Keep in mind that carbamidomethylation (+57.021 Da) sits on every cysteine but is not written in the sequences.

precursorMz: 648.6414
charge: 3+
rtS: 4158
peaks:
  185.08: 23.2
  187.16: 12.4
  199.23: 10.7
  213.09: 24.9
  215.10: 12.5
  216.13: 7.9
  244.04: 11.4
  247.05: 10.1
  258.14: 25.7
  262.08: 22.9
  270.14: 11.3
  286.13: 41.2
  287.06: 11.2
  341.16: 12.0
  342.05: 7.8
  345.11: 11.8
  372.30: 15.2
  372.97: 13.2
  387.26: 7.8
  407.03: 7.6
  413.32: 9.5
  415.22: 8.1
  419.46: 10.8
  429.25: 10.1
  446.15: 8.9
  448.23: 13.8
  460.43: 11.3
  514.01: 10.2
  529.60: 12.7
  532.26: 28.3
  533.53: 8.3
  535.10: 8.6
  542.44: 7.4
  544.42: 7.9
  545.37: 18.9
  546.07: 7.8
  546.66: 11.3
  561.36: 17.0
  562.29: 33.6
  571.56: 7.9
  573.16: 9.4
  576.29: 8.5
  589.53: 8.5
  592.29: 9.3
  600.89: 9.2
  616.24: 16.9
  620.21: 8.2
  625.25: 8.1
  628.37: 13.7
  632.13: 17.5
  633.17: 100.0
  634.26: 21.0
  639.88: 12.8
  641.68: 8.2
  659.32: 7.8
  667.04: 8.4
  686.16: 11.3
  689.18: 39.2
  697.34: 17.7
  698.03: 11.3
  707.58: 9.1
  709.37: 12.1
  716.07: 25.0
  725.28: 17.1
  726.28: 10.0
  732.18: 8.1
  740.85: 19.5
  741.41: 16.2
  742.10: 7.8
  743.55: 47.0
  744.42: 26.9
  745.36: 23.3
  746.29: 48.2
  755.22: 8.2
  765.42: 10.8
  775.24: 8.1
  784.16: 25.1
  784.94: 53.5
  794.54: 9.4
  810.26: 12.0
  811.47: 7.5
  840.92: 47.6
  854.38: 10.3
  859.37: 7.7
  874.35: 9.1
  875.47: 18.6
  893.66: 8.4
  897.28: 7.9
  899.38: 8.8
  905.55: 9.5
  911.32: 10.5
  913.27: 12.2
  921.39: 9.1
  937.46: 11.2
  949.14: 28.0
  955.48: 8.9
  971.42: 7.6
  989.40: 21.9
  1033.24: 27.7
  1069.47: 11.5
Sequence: VWLDPNETNEIANAN[Deamidated]SR
Certainty: 70%
Other possibilities: VWLDPNETNEIAN[Deamidated]ANSR, probability 20%
Same sequence; the site is what is uncertain.
What each peak is under the best match: 244.04 y2-H2O, 258.14 a2, 262.08 y2, 286.13 b2, 448.23 y4, 562.29 y5, 616.24 y6-NH3, 633.17 y6, 634.26 y6 13C, 697.34 a6, 716.07 y13^2+, 725.28 b6, 726.28 b6 13C, 746.29 y7, 854.38 b7, 955.48 b8, 971.42 y9-H2O, 989.40 y9, 1069.47 b9

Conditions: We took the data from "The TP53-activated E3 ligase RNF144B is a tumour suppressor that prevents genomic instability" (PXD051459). organism=Mus musculus. Protein cleavage by trypsin. Measured on Orbitrap Eclipse (HCD). Fragment m/z values are accurate only to about 0.5.